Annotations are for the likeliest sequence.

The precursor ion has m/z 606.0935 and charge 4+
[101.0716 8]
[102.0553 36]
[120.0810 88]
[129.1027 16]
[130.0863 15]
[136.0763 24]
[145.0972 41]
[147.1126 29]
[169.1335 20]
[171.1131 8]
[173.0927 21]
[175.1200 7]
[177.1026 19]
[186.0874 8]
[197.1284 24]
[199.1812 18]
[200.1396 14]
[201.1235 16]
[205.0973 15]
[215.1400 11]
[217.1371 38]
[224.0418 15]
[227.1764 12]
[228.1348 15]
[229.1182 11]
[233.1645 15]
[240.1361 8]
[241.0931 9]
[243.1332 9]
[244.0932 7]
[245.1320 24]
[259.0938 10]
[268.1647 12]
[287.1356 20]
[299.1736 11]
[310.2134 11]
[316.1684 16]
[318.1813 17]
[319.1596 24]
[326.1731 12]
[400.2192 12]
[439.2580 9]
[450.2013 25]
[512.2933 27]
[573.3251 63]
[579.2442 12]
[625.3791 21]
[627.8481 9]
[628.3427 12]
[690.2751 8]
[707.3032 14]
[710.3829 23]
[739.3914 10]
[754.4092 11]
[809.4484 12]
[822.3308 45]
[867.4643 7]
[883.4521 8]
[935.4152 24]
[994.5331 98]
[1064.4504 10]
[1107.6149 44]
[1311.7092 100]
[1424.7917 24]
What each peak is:
  147.11 y1
  573.33 y5
  710.38 y6
  809.45 y7
  994.53 y9
  1107.61 y10
  627.85 y11²⁺
  1311.71 y12
  1424.79 y13
  173.09 b2
  287.14 b3
  400.22 b4
  129.10 y1-H2O
  130.09 y1-NH3
  867.46 b9-NH3
  145.10 a2
  171.11 internal IG
  177.10 internal GF-CO
  186.09 internal AN
  199.18 internal IL-CO
  200.14 internal NI-CO
  201.12 internal SL
  205.10 internal GF
  215.14 internal LE-CO
  227.18 internal IL
  228.13 internal NI
  243.13 internal LE
  299.17 internal ANI
  318.18 internal IGF
  101.07 immonium Q
  102.06 immonium E
  120.08 immonium F
Candidates, best first:
1. TANILLNGSLIGFIGQVHPSLEK - 0.99
Modifications: none | Monoisotopic mass: 2420.3427 Da | Explained intensity: 62% | Backbone bonds with an ion: 12 of 22 | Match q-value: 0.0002

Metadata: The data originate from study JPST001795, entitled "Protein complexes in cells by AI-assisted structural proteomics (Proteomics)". Derived from Bacillus subtilis subsp. subtilis str. 168. Recorded for this sample: strain: 168. Enzyme used for proteolysis: trypsin. These spectra were measured on Q Exactive.